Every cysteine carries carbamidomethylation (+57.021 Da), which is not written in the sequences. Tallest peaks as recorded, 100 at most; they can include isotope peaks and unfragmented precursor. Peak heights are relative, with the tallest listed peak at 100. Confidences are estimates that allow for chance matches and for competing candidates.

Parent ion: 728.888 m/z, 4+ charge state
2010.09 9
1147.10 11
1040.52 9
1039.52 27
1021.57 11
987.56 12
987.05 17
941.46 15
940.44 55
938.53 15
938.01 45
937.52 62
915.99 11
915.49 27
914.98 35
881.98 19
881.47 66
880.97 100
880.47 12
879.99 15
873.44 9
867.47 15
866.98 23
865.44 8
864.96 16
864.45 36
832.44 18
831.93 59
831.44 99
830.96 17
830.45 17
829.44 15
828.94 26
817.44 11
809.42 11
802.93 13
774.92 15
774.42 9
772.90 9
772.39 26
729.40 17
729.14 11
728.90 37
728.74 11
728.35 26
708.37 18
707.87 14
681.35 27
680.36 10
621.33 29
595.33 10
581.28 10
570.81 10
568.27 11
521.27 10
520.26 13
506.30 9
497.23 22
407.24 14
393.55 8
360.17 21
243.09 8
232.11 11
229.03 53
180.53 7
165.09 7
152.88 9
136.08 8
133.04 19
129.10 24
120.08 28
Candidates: none found
Neutral mass: 2911.523 Da

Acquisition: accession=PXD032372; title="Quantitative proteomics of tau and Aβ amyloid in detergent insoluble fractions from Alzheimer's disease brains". The sample material stems from Homo sapiens. Sample details: material: frontal cortex; clinical group: Alzheimer's disease. Proteolytic enzyme: Lys-N. Instrument: Orbitrap Eclipse (fragmentation by HCD).